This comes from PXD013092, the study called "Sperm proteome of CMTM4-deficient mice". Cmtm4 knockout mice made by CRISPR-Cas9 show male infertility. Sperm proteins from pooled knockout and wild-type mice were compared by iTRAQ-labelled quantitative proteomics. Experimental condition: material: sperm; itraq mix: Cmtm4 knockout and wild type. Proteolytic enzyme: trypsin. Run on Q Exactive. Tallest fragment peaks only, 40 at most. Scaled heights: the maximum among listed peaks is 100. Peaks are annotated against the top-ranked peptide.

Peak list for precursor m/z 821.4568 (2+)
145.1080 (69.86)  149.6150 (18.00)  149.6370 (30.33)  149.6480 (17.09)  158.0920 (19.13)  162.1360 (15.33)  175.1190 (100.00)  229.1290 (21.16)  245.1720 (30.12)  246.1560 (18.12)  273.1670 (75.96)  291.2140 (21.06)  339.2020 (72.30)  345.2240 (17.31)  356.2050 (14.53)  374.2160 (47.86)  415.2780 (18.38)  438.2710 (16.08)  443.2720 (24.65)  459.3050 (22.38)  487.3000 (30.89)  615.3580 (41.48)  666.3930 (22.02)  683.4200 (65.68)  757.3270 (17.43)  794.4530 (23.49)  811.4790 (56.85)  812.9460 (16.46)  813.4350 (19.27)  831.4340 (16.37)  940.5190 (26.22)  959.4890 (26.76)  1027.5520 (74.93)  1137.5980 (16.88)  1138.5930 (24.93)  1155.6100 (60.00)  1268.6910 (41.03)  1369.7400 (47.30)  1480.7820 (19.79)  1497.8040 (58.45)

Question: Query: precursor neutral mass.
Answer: (m/z − 1.00728) × 2 = 1640.899 Da.

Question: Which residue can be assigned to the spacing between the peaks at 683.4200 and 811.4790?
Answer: Gap of 128.0590 observed, consistent with residue mass 128.0586 for glutamine (Q).

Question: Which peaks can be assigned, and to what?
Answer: 175.1190 (y1) | 246.1560 (y2) | 345.2240 (y3) | 683.4200 (y6) | 811.4790 (y7) | 940.5190 (y8) | 1027.5520 (y9) | 1155.6100 (y10) | 1268.6910 (y11) | 1369.7400 (y12) | 273.1670 (b1) | 374.2160 (b2) | 487.3000 (b3) | 615.3580 (b4) | 831.4340 (b6) | 959.4890 (b7) | 158.0920 (y1-NH3) | 229.1290 (y2-NH3) | 666.3930 (y6-NH3) | 794.4530 (y7-NH3) | 1137.5980 (y10-H2O) | 1138.5930 (y10-NH3) | 356.2050 (b2-H2O) | 245.1720 (a1) | 459.3050 (a3) | 812.9460 (parent-NH3 2+) | 339.2020 (QPL internal) | 438.2710 (PLQV internal) | 145.1080 (cleaved tag)

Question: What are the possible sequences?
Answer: [+144.1021]-QTLQSEQPLQVAR 99%

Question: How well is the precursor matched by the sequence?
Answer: Theory gives m/z 821.4557; the error is then +1.4 ppm.

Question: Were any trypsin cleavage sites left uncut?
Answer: Zero.

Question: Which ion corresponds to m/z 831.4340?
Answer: m/z 831.4340, ion b6, the first 6 residues (QTLQSE), charge 1+.